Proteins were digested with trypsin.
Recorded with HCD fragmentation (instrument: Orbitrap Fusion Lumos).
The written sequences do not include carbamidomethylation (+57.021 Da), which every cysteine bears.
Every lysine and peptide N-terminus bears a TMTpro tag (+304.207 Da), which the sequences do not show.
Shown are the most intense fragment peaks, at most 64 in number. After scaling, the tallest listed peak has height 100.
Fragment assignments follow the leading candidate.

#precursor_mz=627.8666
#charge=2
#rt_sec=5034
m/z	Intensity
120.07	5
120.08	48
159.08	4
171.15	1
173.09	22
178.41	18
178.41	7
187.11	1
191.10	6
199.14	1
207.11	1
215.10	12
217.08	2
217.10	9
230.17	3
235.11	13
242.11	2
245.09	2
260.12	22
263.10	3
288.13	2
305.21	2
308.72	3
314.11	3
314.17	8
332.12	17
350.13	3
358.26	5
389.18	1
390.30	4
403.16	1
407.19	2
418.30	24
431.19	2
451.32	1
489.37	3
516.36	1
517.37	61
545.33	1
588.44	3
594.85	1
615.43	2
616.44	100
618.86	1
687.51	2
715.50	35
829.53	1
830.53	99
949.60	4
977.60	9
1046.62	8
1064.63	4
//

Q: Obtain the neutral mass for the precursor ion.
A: 1253.719 Da, calculated as (m/z − 1.00728) × 2.

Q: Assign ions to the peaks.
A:
120.07: y1 +T
191.10: y2 +A
418.30: b1 +L
517.37: b2 +V
616.44: b3 +V
715.50: b4 +V
830.53: b5 +D
977.60: b6 +F
1064.63: b7 +S
173.09: y2-H2O
260.12: y3-H2O
407.19: y4-H2O
1046.62: b7-H2O
390.30: a1
489.37: a2
588.44: a3
687.51: a4
949.60: a6
618.86: prec-H2O(2+)
159.08: internal SA
171.15: internal VV-CO
187.11: internal VD-CO
199.14: internal VV
207.11: internal FS-CO
215.10: internal VD
217.10: internal FS-H2O
235.11: internal FS
263.10: internal DF
314.17: internal VVD
332.12: internal DFS-H2O
350.13: internal DFS
120.08: Imm-F
305.21: tag ion

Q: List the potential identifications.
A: LVVVDFSAT - 99%

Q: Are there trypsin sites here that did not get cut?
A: None.

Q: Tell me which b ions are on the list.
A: b1, b2, b3, b4, b5, b6 and b7.

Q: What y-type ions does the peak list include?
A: y1 and y2.